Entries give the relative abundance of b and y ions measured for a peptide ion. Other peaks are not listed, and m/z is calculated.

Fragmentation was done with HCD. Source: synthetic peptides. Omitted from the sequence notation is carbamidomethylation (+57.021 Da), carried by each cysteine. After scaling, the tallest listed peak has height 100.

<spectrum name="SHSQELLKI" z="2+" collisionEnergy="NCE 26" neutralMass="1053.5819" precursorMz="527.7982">
<peak_mz>225.098 260.197 312.130 373.281 440.189 462.251 484.282 486.365 569.231 615.408 682.315 743.466 795.400 830.498 923.495</peak_mz>
<I>74.3 45.7 8.6 8.6 5.7 11.4 22.9 5.7 17.1 5.7 54.3 8.6 100.0 74.3 5.7</I>
<label>"b2" "y2" "b3" "y3" "b4" "b8++" "y8++" "y4" "b5" "y5" "b6" "y6" "b7" "y7" "b8"</label>
</spectrum>

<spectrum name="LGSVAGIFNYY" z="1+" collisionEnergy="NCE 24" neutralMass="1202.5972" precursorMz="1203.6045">
<peak_mz>345.145 357.213 428.250 459.187 485.272 598.356 606.256 719.340 745.424 776.361 847.398 859.467 946.467 1022.531 1033.499 1090.520</peak_mz>
<I>4.0 2.0 6.0 6.0 22.0 73.0 17.0 9.0 37.0 29.0 46.0 44.0 7.0 100.0 8.0 1.0</I>
<label>"y2" "b4" "b5" "y3" "b6" "b7" "y4" "y5" "b8" "y6" "y7" "b9" "y8" "b10" "y9" "y10"</label>
</spectrum>

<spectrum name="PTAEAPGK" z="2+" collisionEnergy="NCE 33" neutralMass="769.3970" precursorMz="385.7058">
<peak_mz>147.113 199.108 204.134 270.145 301.187 372.224 399.187 470.225 501.267 572.304 673.352</peak_mz>
<I>12.0 8.0 15.0 3.0 100.0 23.0 5.0 5.0 5.0 14.0 21.0</I>
<label>"y1" "b2" "y2" "b3" "y3" "y4" "b4" "b5" "y5" "y6" "y7"</label>
</spectrum>

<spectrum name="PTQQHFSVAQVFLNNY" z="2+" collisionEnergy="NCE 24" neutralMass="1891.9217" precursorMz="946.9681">
<peak_mz>182.081 296.124 410.167 523.251 562.778 592.284 612.312 670.320 685.846 739.352 742.388 769.388 799.410 826.384 847.918 856.431 897.446 925.453 968.484 996.490 1124.548 1223.617 1370.685 1483.769</peak_mz>
<I>19.0 32.0 77.0 54.0 34.0 19.0 79.0 59.0 73.0 23.0 42.0 23.0 70.0 25.0 43.0 85.0 22.0 95.0 16.0 35.0 54.0 100.0 48.0 37.0</I>
<label>"y1" "y2" "y3" "y4" "b10++" "b5" "b11++" "y5" "b12++" "b6" "b13++" "y6" "b14++" "b7" "y14++" "b15++" "y7" "b8" "y8" "b9" "b10" "b11" "b12" "b13"</label>
</spectrum>

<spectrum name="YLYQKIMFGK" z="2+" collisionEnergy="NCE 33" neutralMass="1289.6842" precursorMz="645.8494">
<peak_mz>147.113 204.134 277.155 351.203 426.244 440.218 482.243 507.776 564.318 568.277 595.327 696.372 723.422 809.456 851.481 940.496 1014.544 1087.564 1127.628</peak_mz>
<I>27.0 47.0 68.0 46.0 3.0 7.0 46.0 47.0 29.0 4.0 46.0 3.0 58.0 13.0 39.0 7.0 100.0 4.0 9.0</I>
<label>"y1" "y2" "b2" "y3" "y7++" "b3" "y4" "y8++" "y9++" "b4" "y5" "b5" "y6" "b6" "y7" "b7" "y8" "b8" "y9"</label>
</spectrum>

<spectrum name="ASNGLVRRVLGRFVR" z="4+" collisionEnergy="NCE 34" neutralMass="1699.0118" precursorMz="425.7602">
<peak_mz>159.076 175.119 421.256 423.769 427.262 476.641 509.307 514.655 543.666 562.338</peak_mz>
<I>15.4 53.9 88.5 11.5 11.5 26.9 92.3 61.5 100.0 3.8</I>
<label>"b2" "y1" "y3" "y7++" "b12+++" "y12+++" "b14+++" "y13+++" "y14+++" "b11++"</label>
</spectrum>

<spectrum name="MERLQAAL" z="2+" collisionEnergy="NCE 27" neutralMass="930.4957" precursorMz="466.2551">
<peak_mz>132.102 203.139 261.090 274.176 329.671 365.189 400.708 402.235 417.191 530.276 658.334 671.420 729.371 800.408</peak_mz>
<I>70.0 47.0 4.0 5.0 26.0 78.0 28.0 2.0 6.0 6.0 43.0 9.0 100.0 91.0</I>
<label>"y1" "y2" "b2" "y3" "b5++" "b6++" "b7++" "y4" "b3" "b4" "b5" "y6" "b6" "b7"</label>
</spectrum>

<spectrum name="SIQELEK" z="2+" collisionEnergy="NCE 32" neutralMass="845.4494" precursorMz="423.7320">
<peak_mz>147.113 201.123 276.155 329.182 380.216 389.239 458.225 518.282 646.341 759.425</peak_mz>
<I>33.7 33.7 31.5 3.4 2.2 44.9 3.4 28.1 100.0 4.5</I>
<label>"y1" "b2" "y2" "b3" "y6++" "y3" "b4" "y4" "y5" "y6"</label>
</spectrum>

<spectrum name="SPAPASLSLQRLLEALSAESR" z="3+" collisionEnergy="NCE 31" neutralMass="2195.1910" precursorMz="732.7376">
<peak_mz>175.119 185.092 256.129 262.151 353.182 424.219 462.231 549.263 622.852 662.347 686.881 733.384 743.423 786.939 843.481 862.427 886.997 922.515 971.042 975.511 1006.560</peak_mz>
<I>1.0 24.0 23.0 7.0 1.0 1.0 2.0 7.0 1.0 3.0 3.0 13.0 4.0 17.0 9.0 5.0 24.0 19.0 100.0 2.0 30.0</I>
<label>"y1" "b2" "b3" "y2" "b4" "b5" "y4" "y5" "y11++" "y6" "y12++" "y7" "y13++" "y14++" "y15++" "y8" "y16++" "y17++" "y18++" "y9" "y19++"</label>
</spectrum>

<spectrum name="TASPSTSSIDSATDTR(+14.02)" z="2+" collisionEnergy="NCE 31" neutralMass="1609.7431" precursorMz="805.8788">
<peak_mz>173.092 189.135 260.124 290.182 405.209 444.209 506.257 577.294 664.326 676.320 719.836 779.353 892.437 979.469 1066.501 1167.549 1254.581 1351.634 1438.666</peak_mz>
<I>22.0 6.0 12.0 71.0 2.0 2.0 11.0 11.0 38.0 100.0 34.0 63.0 35.0 50.0 57.0 42.0 32.0 34.0 3.0</I>
<label>"b2" "y1" "b3" "y2" "y3" "b5" "y4" "y5" "y6" "y13++" "y14++" "y7" "y8" "y9" "y10" "y11" "y12" "y13" "y14"</label>
</spectrum>

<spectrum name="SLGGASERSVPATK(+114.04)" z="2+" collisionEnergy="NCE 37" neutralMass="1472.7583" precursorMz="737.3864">
<peak_mz>201.123 258.145 261.156 315.166 362.203 386.203 433.241 530.293 580.307 629.362 758.379 845.411 872.495 944.480 1001.537 1041.532 1088.569 1112.569 1159.607 1213.617 1216.628 1273.650</peak_mz>
<I>24.0 7.0 100.0 4.0 94.0 3.0 10.0 73.0 7.0 2.0 17.0 44.0 9.0 70.0 6.0 3.0 23.0 37.0 19.0 20.0 20.0 69.0</I>
<label>"b2" "b3" "y1" "b4" "y2" "b5" "y3" "y4" "y10++" "y5" "b8" "b9" "y7" "b10" "y8" "b11" "y9" "b12" "y10" "b13" "y11" "y12"</label>
</spectrum>

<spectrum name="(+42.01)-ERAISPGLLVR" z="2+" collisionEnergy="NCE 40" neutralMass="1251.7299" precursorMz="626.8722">
<peak_mz>175.119 274.187 300.161 327.719 328.162 348.687 377.198 387.271 399.199 490.282 500.355 512.283 541.346 557.377 599.315 654.430 741.462 753.389 854.546 866.473 925.583 979.557 1078.625</peak_mz>
<I>100.0 9.0 13.0 9.0 37.0 1.0 3.0 8.0 8.0 1.0 3.0 9.0 31.0 11.0 18.0 54.0 66.0 60.0 33.0 49.0 42.0 23.0 6.0</I>
<label>"y1" "y2" "b5++" "y6++" "b2" "b6++" "b7++" "y3" "b3" "b9++" "y4" "b4" "y10++" "y5" "b5" "y6" "y7" "b7" "y8" "b8" "y9" "b9" "b10"</label>
</spectrum>